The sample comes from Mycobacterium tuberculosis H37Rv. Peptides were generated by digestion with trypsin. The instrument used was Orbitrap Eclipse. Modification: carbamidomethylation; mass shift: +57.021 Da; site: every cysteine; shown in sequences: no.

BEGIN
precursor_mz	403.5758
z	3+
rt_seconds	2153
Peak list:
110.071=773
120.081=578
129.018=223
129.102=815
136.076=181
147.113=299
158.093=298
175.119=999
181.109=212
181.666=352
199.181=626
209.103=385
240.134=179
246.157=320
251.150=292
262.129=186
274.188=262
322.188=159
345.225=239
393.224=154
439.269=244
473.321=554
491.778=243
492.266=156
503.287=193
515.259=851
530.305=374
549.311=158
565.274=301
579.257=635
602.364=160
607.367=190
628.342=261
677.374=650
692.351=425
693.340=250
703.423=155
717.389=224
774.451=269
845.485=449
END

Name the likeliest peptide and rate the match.
ILHAATEGLRK (very high)

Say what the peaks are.
  129.102 y1-H2O
  110.071 imm(H)
  199.181 a2
  473.321 y4
  845.485 y8
  147.113 y1
  774.451 y7
  491.778 y9++
  602.364 y5
  322.188 LHA internal
  393.224 LHAA internal